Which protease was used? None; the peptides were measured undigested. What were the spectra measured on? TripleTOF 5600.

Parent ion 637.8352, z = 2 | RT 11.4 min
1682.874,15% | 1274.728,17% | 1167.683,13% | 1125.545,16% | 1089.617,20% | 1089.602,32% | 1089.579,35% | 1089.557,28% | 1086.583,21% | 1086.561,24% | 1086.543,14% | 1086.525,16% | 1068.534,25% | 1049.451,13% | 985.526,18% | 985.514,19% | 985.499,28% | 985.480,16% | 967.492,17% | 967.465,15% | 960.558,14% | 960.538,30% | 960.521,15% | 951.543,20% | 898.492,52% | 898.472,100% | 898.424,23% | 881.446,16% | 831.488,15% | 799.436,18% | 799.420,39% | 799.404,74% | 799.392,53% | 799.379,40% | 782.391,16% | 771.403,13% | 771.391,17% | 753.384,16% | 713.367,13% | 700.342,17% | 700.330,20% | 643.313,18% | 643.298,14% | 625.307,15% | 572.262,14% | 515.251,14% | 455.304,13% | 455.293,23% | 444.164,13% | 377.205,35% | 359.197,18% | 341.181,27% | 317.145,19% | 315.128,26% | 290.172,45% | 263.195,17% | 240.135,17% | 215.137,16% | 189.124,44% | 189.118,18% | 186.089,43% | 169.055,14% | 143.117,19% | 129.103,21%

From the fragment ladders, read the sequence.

Precursor m/z = 637.8352, charge = 2+, neutral mass = 1273.656 Da.

The y ladder begins at 19.018 (water plus a proton) and is read from the C-terminus:
y2 189.124: +170.106 = a gap that may be A + V, or G + L/I (this step gives no order)
y3 290.172: +101.048 = T
y4 377.205: +87.033 = S
y? 831.488: +454.283 = unidentified residues
y? 960.538: +129.050 = E
y? 1089.579: +129.041 = E
The gap from the last y ion to the whole peptide (MH+) is 185.08, which corresponds to a gap that may be A + N, or G + Q (this step gives no order)

Series: b; read from: N-terminus; start: a proton (1.007):
b2 186.089: +185.082 = a gap that may be A + N, or G + Q (this step gives no order)
b3 315.128: +129.039 = E
b4 444.164: +129.036 = E
b5 572.262: +128.098 = K
b6 643.298: +71.036 = A
b7 700.330: +57.032 = G
b8 799.392: +99.062 = V
b9 898.472: +99.080 = V
b10 985.499: +87.027 = S
b11 1086.543: +101.044 = T
The gap from the last b ion to the whole peptide (MH+, less water) is 170.11, which corresponds to a gap that may be A + V, or G + L/I (this step gives no order)

From these steps alone: {185.082}EEKAGVVST{170.106}.

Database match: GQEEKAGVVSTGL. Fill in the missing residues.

The gap of 185.082 is GQ, calculated 185.080.
The gap of 170.106 is GL, calculated 170.106.
The whole peptide comes to 1273.651 Da, against 1273.656 measured.

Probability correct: 99%
Matched peaks:
186.089  b2
189.124  y2
290.172  y3
315.128  b3
359.197  y4-H2O
377.205  y4
444.164  b4
572.262  b5
643.298  b6
700.330  b7
771.403  a8
799.392  b8
831.488  y9
881.446  b9-NH3
898.472  b9
960.538  y10
967.492  b10-H2O
985.499  b10
1068.534  b11-H2O
1086.543  b11
1089.579  y11
1125.545  b12-H2O